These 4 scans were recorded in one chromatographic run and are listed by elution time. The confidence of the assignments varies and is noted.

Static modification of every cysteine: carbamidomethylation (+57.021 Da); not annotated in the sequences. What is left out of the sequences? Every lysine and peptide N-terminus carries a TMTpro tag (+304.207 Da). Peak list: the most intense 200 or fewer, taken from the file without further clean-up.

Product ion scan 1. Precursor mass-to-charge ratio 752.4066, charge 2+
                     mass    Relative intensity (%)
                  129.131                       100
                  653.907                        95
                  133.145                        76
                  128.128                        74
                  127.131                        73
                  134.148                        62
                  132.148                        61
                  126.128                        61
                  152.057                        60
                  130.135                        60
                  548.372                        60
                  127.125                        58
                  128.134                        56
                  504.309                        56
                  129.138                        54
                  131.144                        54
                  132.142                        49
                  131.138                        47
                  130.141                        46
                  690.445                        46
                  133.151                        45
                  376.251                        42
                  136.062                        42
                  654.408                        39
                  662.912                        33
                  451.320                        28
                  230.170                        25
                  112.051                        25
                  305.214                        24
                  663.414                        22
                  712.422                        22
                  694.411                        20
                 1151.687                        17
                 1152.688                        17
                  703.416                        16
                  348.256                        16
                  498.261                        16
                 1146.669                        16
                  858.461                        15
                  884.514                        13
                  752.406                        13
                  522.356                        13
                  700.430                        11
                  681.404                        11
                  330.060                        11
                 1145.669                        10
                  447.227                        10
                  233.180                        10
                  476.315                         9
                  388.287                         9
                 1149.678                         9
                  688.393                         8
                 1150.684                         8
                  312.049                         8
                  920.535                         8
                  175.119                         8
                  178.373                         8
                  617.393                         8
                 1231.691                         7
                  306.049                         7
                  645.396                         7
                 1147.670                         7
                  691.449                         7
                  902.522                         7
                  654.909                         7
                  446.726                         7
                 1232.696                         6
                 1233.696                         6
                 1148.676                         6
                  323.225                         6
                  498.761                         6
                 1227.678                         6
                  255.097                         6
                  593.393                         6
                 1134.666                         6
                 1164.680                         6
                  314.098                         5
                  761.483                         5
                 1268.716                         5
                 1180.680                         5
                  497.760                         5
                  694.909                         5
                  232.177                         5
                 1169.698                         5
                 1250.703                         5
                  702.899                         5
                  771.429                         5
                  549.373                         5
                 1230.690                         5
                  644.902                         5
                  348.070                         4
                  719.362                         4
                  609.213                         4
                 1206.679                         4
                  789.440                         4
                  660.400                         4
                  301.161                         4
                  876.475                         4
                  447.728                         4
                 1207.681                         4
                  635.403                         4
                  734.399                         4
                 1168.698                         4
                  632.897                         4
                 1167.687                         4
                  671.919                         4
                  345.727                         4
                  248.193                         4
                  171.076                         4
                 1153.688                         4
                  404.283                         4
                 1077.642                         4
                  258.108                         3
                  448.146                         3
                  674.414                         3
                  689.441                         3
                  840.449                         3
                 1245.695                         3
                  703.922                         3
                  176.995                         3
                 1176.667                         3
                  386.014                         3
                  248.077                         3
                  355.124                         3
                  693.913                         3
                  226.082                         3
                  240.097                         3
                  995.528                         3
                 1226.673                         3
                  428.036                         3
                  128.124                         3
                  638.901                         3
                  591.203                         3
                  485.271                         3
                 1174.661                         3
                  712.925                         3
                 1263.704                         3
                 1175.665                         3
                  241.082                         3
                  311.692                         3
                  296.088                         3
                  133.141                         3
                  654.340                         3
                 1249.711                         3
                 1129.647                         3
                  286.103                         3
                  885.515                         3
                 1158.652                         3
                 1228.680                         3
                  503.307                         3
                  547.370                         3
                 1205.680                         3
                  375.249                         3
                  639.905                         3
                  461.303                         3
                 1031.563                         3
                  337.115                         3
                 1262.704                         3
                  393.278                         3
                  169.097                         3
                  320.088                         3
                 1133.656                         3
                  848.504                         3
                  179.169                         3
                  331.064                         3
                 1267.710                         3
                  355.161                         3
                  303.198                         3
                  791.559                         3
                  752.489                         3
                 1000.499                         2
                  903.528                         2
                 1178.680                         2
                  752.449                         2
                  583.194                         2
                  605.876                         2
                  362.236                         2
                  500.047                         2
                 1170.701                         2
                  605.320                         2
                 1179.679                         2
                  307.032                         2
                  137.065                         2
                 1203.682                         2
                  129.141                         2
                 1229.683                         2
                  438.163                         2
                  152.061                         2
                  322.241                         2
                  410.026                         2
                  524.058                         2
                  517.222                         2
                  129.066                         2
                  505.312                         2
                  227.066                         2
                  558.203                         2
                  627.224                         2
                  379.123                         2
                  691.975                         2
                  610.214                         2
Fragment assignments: 451.32 y1 +K, 548.37 y2 +P, 1000.50 y6, 376.25 b1 +A, 504.31 b2 +Q, 688.39 b4 +PS, 789.44 b5 +T, 617.39 y3-H3PO4, 902.52 y6-H3PO4, 771.43 b5-H2O, 858.46 b6-H3PO4, 348.26 a1, 476.32 a2, 660.40 a4, 703.42 prec-H3PO4²⁺, 752.41 prec²⁺, 305.21 whole tag, 126.13 tag reporter, 127.13 tag reporter, 127.13 tag reporter, 128.12 tag reporter, 128.13 tag reporter, 128.13 tag reporter, 129.13 tag reporter, 129.14 tag reporter, 129.14 tag reporter, 130.14 tag reporter, 130.14 tag reporter, 131.14 tag reporter, 131.14 tag reporter, 132.14 tag reporter, 132.15 tag reporter, 133.14 tag reporter, 133.15 tag reporter, 133.15 tag reporter, 134.15 tag reporter, 505.31 b2 isotope, 549.37 y2 isotope, 703.92 prec-H3PO4²⁺ isotope, 903.53 y6-H3PO4 isotope
Leading candidate: AQPSTS(ph)PK
Chance of being right: 80%
Lower-ranked matches: AQPST(ph)SPK (confidence 15%)
The fragments leave the site open.

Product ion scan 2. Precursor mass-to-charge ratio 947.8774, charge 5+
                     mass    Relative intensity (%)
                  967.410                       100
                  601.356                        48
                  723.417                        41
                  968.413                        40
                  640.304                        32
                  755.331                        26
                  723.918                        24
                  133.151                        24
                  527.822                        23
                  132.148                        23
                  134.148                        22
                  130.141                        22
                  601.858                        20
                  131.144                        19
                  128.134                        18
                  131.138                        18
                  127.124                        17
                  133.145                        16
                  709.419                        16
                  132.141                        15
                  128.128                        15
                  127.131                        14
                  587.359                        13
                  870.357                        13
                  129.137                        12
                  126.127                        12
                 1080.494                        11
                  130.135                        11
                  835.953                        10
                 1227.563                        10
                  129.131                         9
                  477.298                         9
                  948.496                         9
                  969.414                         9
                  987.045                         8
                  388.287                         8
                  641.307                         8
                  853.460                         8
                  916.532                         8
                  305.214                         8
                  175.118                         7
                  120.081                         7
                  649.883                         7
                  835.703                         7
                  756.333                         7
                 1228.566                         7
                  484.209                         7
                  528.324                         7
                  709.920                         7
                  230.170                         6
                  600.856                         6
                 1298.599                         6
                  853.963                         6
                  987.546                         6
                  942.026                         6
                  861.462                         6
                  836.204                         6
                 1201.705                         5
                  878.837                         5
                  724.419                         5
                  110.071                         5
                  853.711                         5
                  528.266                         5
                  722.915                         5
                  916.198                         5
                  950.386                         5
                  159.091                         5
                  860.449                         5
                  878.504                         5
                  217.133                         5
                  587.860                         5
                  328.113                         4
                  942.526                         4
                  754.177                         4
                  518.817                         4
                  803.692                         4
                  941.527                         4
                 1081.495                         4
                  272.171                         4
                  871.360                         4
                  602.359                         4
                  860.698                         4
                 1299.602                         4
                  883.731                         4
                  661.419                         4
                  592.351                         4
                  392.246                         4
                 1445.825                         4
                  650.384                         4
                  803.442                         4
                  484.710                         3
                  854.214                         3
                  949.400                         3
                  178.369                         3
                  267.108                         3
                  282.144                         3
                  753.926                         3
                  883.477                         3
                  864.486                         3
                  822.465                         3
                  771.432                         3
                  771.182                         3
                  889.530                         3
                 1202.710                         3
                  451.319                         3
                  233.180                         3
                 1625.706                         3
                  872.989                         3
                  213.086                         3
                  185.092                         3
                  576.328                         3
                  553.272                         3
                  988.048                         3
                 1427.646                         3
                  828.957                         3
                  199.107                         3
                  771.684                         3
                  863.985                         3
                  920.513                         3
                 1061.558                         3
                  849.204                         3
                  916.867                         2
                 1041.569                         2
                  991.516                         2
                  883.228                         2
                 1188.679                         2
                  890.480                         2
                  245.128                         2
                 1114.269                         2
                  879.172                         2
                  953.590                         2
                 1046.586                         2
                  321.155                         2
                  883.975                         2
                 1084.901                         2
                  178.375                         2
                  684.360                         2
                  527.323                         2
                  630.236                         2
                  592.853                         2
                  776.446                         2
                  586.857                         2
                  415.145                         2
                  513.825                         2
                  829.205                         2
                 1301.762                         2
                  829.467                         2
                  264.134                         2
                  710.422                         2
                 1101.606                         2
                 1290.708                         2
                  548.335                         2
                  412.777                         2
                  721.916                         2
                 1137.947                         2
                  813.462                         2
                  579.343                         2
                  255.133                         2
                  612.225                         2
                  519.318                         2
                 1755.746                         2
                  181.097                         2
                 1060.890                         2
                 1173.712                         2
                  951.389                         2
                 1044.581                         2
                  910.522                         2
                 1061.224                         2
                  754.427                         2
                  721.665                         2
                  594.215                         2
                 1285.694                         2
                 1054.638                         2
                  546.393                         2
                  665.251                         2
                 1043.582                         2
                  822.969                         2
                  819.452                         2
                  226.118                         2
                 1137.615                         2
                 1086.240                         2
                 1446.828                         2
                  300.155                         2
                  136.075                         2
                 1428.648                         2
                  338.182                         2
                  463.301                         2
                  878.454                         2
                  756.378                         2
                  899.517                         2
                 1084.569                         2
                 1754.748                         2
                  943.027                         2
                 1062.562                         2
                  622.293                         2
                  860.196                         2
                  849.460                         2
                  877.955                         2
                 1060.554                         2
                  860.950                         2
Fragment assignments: 175.12 y1 +R, 338.18 y2 +Y, 553.27 y4 +SQ, 640.30 y5 +S, 755.33 y6 +D, 870.36 y7 +D, 967.41 y8 +P, 484.21 y8²⁺, 1080.49 y9 +I, 1227.56 y10 +F, 1298.60 y11 +A, 1427.65 y12 +E, 392.25 b1 +S, 412.78 b2²⁺ +K, 953.59 b3 +E, 477.30 b3²⁺, 1054.64 b4 +T, 527.82 b4²⁺, 1201.71 b5 +F, 601.36 b5²⁺, 649.88 b6²⁺ +P, 1445.83 b7 +F, 723.42 b7²⁺, 822.47 b9²⁺ +PT, 872.99 b10²⁺ +T, 987.05 b12²⁺ +LD, 1043.58 b13²⁺ +I, 878.50 b15³⁺ +DK, 916.20 b16³⁺ +L, 321.16 y2-NH3, 622.29 y5-H2O, 950.39 y8-NH3, 1625.71 y14-H3PO4, 1754.75 y15-H3PO4, 518.82 b4-H2O²⁺, 592.35 b5-H2O²⁺, 813.46 b9-H2O²⁺, 863.99 b10-H2O²⁺, 1173.71 a5, 181.10 int(PT-H2O), 185.09 int(PD-CO), 199.11 int(PT), 213.09 int(PD), 217.13 int(FP-CO), 245.13 int(FP), 267.11 int(HE), 282.14 int(PTT-H2O), 300.16 int(PTT), 328.11 int(PDD), 415.15 int(PDDS), 528.27 int(PTTLD), 546.39 int(KL), 548.34 int(DK), 630.24 int(PDDSSQ), 661.42 int(IDK), 776.45 int(DIDK), 110.07 H immonium, 120.08 F immonium, 136.08 Y immonium, 305.21 whole tag, 126.13 tag reporter, 127.12 tag reporter, 127.13 tag reporter, 128.13 tag reporter, 128.13 tag reporter, 129.13 tag reporter, 129.14 tag reporter, 130.14 tag reporter, 130.14 tag reporter, 131.14 tag reporter, 131.14 tag reporter, 132.14 tag reporter, 132.15 tag reporter, 133.15 tag reporter, 133.15 tag reporter, 134.15 tag reporter, 484.71 y8²⁺ isotope, 519.32 b4-H2O²⁺ isotope, 528.32 b4²⁺ isotope, 592.85 b5-H2O²⁺ isotope, 601.86 b5²⁺ isotope, 602.36 b5²⁺ 2nd isotope, 641.31 y5 isotope, 650.38 b6²⁺ isotope, 723.92 b7²⁺ isotope, 724.42 b7²⁺ 2nd isotope, 756.33 y6 isotope, 822.97 b9²⁺ isotope, 864.49 b10-H2O²⁺ isotope, 871.36 y7 isotope, 878.84 b15³⁺ isotope, 879.17 b15³⁺ 2nd isotope, 916.53 b16³⁺ isotope, 916.87 b16³⁺ 2nd isotope, 951.39 y8-NH3 isotope, 968.41 y8 isotope, 969.41 y8 2nd isotope, 987.55 b12²⁺ isotope, 988.05 b12²⁺ 2nd isotope, 1081.50 y9 isotope, 1202.71 b5 isotope, 1228.57 y10 isotope, 1299.60 y11 isotope, 1428.65 y12 isotope, 1446.83 b7 isotope, 1755.75 y15-H3PO4 isotope
Leading candidate: SKETFPFPTTLDIDKLHES(ph)EEAFIPDDSSQYR
Chance of being right: 98%
Lower-ranked matches: none in contention
Calculated monoisotopic mass: 4734.3564 Da
Bonds covered: 24 of 31

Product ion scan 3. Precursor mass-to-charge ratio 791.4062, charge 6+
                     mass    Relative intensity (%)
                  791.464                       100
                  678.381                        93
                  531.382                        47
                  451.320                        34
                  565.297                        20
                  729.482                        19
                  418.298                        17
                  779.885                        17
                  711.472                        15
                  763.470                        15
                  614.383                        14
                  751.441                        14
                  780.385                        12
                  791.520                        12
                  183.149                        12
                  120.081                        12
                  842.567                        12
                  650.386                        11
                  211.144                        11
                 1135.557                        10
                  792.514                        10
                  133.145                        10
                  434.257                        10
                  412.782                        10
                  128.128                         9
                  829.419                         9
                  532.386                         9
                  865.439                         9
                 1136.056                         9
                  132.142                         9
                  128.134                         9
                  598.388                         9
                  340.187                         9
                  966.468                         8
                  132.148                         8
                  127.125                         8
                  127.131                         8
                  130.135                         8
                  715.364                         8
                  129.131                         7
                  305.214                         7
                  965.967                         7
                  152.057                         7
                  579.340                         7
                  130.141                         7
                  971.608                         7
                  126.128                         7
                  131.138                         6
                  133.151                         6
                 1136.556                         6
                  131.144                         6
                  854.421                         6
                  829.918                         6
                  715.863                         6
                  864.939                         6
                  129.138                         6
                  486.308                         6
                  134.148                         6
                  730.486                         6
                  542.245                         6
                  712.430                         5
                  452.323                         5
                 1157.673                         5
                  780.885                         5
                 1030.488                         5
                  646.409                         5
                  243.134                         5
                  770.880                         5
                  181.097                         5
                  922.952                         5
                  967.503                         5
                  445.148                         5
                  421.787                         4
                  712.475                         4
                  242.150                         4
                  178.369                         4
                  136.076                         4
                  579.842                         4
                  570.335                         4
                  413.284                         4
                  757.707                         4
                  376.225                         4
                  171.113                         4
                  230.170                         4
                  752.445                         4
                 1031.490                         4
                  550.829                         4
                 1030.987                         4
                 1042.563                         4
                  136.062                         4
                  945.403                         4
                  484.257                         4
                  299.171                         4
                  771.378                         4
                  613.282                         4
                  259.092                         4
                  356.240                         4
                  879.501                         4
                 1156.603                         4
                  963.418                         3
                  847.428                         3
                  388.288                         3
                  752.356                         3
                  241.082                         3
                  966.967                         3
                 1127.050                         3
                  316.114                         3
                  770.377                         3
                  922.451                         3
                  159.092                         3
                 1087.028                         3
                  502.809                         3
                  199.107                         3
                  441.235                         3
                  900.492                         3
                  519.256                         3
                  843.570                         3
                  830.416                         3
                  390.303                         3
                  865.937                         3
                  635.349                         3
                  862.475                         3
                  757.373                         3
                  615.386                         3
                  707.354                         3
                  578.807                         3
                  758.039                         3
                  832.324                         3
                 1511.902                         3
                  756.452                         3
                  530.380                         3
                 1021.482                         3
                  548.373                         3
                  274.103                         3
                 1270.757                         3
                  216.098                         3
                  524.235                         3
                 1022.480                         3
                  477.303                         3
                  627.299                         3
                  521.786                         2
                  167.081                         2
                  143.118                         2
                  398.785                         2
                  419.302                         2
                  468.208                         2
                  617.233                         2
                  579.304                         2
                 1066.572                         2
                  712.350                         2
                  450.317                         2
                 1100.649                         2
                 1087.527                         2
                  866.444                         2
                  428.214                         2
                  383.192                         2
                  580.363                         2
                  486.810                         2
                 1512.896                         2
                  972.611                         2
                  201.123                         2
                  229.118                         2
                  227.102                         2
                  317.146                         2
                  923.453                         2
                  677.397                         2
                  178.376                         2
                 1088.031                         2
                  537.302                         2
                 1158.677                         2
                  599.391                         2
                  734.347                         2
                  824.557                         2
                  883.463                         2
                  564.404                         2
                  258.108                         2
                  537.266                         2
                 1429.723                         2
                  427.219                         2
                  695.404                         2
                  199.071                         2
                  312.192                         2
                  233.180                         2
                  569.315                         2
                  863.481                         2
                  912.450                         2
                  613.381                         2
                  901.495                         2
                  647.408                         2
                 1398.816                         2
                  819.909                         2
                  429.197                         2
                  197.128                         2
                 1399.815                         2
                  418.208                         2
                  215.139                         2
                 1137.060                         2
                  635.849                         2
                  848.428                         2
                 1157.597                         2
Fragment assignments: 451.32 y1 +K, 614.38 y2 +Y, 751.44 y3 +H, 376.23 y3²⁺, 879.50 y4 +Q, 1042.56 y5 +Y, 521.79 y5²⁺, 1156.60 y6 +N, 578.81 y6²⁺, 635.35 y7²⁺ +L, 1429.72 y8 +C, 715.36 y8²⁺, 779.89 y9²⁺ +E, 829.42 y10²⁺ +V, 864.94 y11²⁺ +A, 922.45 y12²⁺ +D, 965.97 y13²⁺ +S, 1030.49 y14²⁺ +E, 1087.03 y15²⁺ +L, 1135.56 y16²⁺ +P, 757.37 y16³⁺, 418.30 b1 +I, 531.38 b2 +I, 729.48 b4 +PT, 842.57 b5 +L, 971.61 b6 +E, 1100.65 b7 +E, 1157.67 b8 +G, 1270.76 b9 +L, 1398.82 b10 +Q, 1511.90 b11 +L, 862.48 y4-NH3, 770.88 y9-H2O²⁺, 1021.48 y14-H2O²⁺, 1127.05 y16-NH3²⁺, 711.47 b4-H2O, 824.56 b5-H2O, 390.30 a1, 143.12 int(GL-CO), 171.11 int(GL), 181.10 int(PT-H2O), 183.15 int(IP-CO), 197.13 int(TL-H2O), 199.11 int(PT), 201.12 int(VE-CO), 211.14 int(IP), 215.14 int(TL), 216.10 int(SQ), 229.12 int(VE), 241.08 int(EE-H2O), 242.15 int(LQ), 243.13 int(LE), 259.09 int(EE), 274.10 int(SDA), 299.17 int(GLQ), 312.19 int(IPT), 316.11 int(EEG), 317.15 int(TSQ), 340.19 int(PLE), 427.22 int(PLES), 428.21 int(EGLQ), 429.20 int(LEEG), 441.24 int(PTLE), 519.26 int(LNYQ), 542.25 int(PLESD), 613.28 int(PLESDA), 627.30 int(PTLEEG), 136.08 Y immonium, 305.21 whole tag, 126.13 tag reporter, 127.13 tag reporter, 127.13 tag reporter, 128.13 tag reporter, 128.13 tag reporter, 129.13 tag reporter, 129.14 tag reporter, 130.14 tag reporter, 130.14 tag reporter, 131.14 tag reporter, 131.14 tag reporter, 132.14 tag reporter, 132.15 tag reporter, 133.15 tag reporter, 133.15 tag reporter, 134.15 tag reporter, 419.30 b1 isotope, 452.32 y1 isotope, 532.39 b2 isotope, 579.30 y6²⁺ isotope, 615.39 y2 isotope, 635.85 y7²⁺ isotope, 712.48 b4-H2O isotope, 715.86 y8²⁺ isotope, 730.49 b4 isotope, 752.45 y3 isotope, 757.71 y16³⁺ isotope, 758.04 y16³⁺ 2nd isotope, 771.38 y9-H2O²⁺ isotope, 780.39 y9²⁺ isotope, 780.89 y9²⁺ 2nd isotope, 829.92 y10²⁺ isotope, 830.42 y10²⁺ 2nd isotope, 843.57 b5 isotope, 863.48 y4-NH3 isotope, 865.44 y11²⁺ isotope, 865.94 y11²⁺ 2nd isotope, 866.44 y11²⁺ 3rd isotope, 922.95 y12²⁺ isotope, 923.45 y12²⁺ 2nd isotope, 966.47 y13²⁺ isotope, 966.97 y13²⁺ 2nd isotope, 972.61 b6 isotope, 1030.99 y14²⁺ isotope, 1031.49 y14²⁺ 2nd isotope, 1087.53 y15²⁺ isotope, 1088.03 y15²⁺ 2nd isotope, 1136.06 y16²⁺ isotope, 1136.56 y16²⁺ 2nd isotope, 1137.06 y16²⁺ 3rd isotope, 1157.60 y6 isotope, 1158.68 b8 isotope, 1399.82 b10 isotope, 1512.90 b11 isotope
Leading candidate: IIPTLEEGLQLPS(ph)PTATSQLPLESDAVECLNYQHYK
Chance of being right: 70%
Lower-ranked matches: IIPTLEEGLQLPSPTATS(ph)QLPLESDAVECLNYQHYK (confidence 15%); IIPTLEEGLQLPSPTAT(ph)SQLPLESDAVECLNYQHYK (confidence 5%); IIPTLEEGLQLPSPT(ph)ATSQLPLESDAVECLNYQHYK (confidence 5%)
The fragments leave the site open.

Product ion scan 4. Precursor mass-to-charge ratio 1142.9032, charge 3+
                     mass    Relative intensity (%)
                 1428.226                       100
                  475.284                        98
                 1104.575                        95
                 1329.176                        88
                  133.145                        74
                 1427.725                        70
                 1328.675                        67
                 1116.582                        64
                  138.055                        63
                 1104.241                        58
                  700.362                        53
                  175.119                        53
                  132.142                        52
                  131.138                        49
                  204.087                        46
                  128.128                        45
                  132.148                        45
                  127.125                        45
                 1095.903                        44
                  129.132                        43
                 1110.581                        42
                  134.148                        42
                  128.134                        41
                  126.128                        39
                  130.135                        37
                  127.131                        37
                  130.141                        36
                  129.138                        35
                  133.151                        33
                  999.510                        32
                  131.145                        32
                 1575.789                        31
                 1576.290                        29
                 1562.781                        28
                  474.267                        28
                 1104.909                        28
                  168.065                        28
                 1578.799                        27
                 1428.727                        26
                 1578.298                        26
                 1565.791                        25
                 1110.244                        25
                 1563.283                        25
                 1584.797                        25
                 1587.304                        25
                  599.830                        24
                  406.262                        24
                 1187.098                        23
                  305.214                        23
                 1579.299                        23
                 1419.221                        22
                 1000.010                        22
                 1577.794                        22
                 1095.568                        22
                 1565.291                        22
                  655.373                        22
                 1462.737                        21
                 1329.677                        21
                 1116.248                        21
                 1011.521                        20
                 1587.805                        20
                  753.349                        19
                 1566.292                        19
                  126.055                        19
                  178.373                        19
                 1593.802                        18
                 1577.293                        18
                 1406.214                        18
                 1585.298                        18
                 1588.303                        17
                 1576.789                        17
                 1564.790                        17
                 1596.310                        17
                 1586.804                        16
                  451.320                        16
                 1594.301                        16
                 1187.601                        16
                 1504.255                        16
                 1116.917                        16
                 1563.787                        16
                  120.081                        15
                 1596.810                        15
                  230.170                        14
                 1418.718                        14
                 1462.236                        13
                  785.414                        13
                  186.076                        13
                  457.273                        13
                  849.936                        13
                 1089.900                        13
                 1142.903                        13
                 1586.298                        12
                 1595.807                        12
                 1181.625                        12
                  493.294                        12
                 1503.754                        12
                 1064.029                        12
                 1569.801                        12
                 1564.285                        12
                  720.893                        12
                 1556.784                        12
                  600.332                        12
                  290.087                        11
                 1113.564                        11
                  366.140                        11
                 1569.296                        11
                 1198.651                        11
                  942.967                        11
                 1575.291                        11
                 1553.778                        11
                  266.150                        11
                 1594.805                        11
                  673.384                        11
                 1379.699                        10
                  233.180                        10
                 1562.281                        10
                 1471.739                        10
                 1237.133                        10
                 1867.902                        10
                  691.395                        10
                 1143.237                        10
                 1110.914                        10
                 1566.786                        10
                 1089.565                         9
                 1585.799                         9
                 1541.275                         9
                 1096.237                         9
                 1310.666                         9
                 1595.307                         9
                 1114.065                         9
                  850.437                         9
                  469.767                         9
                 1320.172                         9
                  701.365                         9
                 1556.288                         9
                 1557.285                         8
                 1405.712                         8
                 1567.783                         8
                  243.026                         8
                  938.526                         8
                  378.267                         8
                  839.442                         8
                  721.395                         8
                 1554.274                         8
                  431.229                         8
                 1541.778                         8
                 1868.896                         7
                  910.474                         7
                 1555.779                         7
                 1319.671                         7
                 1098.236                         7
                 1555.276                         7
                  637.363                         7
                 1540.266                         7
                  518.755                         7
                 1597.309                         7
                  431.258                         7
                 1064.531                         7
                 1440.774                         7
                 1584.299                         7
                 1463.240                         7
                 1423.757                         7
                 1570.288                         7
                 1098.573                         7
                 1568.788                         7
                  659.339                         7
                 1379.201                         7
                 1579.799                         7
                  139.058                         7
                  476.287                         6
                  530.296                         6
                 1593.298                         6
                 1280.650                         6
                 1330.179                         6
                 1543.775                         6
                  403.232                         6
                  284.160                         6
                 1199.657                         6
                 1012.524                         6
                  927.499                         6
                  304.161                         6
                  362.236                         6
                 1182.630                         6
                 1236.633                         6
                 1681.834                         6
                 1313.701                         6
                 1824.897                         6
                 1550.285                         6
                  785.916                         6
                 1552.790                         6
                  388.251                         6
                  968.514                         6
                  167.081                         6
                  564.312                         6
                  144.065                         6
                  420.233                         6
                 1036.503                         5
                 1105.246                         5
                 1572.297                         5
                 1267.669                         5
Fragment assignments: 175.12 y1 +R, 304.16 y2 +E, 403.23 y3 +V, 474.27 y4 +A, 700.36 y6 +PE, 927.50 y8 +AR, 564.31 y10²⁺ +VT, 1198.65 y11 +A, 599.83 y11²⁺, 1440.77 y13 +LE, 720.89 y13²⁺, 785.41 y14²⁺ +E, 849.94 y15²⁺ +E, 942.97 y17²⁺ +GE, 999.51 y18²⁺ +L, 1064.03 y19²⁺ +E, 1113.56 y20²⁺ +V, 1187.10 y21²⁺ +F, 1236.63 y22²⁺ +V, 1328.68 y24²⁺ +PS, 1379.20 y25²⁺ +T, 1427.73 y26²⁺ +P, 406.26 b1 +T, 1562.28 b26²⁺, 839.44 y7-NH3, 910.47 y8-NH3, 1011.52 y9-NH3, 1181.63 y11-NH3, 1310.67 y12-NH3, 1423.76 y13-NH3, 1552.79 y14-NH3, 1681.83 y15-NH3, 1867.90 y17-NH3, 1319.67 y24-H2O²⁺, 1418.72 y26-H2O²⁺, 1462.24 y27-H3PO4²⁺, 475.28 b2-H3PO4, 673.38 b4-H3PO4, 753.35 b4-H2O, 1036.50 b7-H2O, 378.27 a1, 1110.24 prec-H3PO4³⁺, 1142.90 prec³⁺, 266.15 int(PSV-H2O), 284.16 int(PSV), 431.23 int(PSVF), 530.30 int(PSVFV), 659.34 int(PSVFVE), 120.08 F immonium, 305.21 whole tag, 126.13 tag reporter, 127.13 tag reporter, 127.13 tag reporter, 128.13 tag reporter, 128.13 tag reporter, 129.13 tag reporter, 129.14 tag reporter, 130.14 tag reporter, 130.14 tag reporter, 131.14 tag reporter, 131.15 tag reporter, 132.14 tag reporter, 132.15 tag reporter, 133.15 tag reporter, 133.15 tag reporter, 134.15 tag reporter, 476.29 b2-H3PO4 isotope, 600.33 y11²⁺ isotope, 701.37 y6 isotope, 721.40 y13²⁺ isotope, 785.92 y14²⁺ isotope, 850.44 y15²⁺ isotope, 1000.01 y18²⁺ isotope, 1012.52 y9-NH3 isotope, 1064.53 y19²⁺ isotope, 1110.58 prec-H3PO4³⁺ isotope, 1110.91 prec-H3PO4³⁺ 2nd isotope, 1114.07 y20²⁺ isotope, 1143.24 prec³⁺ isotope, 1182.63 y11-NH3 isotope, 1187.60 y21²⁺ isotope, 1199.66 y11 isotope, 1237.13 y22²⁺ isotope, 1320.17 y24-H2O²⁺ isotope, 1329.18 y24²⁺ isotope, 1329.68 y24²⁺ 2nd isotope, 1330.18 y24²⁺ 3rd isotope, 1379.70 y25²⁺ isotope, 1419.22 y26-H2O²⁺ isotope, 1428.23 y26²⁺ isotope, 1428.73 y26²⁺ 2nd isotope, 1462.74 y27-H3PO4²⁺ isotope, 1463.24 y27-H3PO4²⁺ 2nd isotope, 1562.78 b26²⁺ isotope, 1563.28 b26²⁺ 2nd isotope, 1563.79 b26²⁺ 3rd isotope, 1868.90 y17-NH3 isotope
Leading candidate: TS(ph)PTPSVFVELGEEELEAVTARPEAVER
Chance of being right: 35%
Lower-ranked matches: TSPT(ph)PSVFVELGEEELEAVTARPEAVER (confidence 30%); TSPTPS(ph)VFVELGEEELEAVTARPEAVER (confidence 30%)
The fragments leave the site open.

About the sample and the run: Taxon: Mus musculus. Mouse pancreas tissue from a KRAS G12D PanIN model was analysed to study the role of BCKDK and BCKDH complex loss in pancreatic neoplasia. Phosphopeptides were enriched and quantified with TMT 16-plex labelling. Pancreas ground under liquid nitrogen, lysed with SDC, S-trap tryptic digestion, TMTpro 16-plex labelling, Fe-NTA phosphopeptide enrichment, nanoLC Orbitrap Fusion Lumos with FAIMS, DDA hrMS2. Conditions of this sample: material: pancreas tissue; extract: phosphopeptide enrichment (Fe-NTA). Proteins were cut into peptides with trypsin. Precursors were fragmented using HCD; instrument: Orbitrap Fusion Lumos.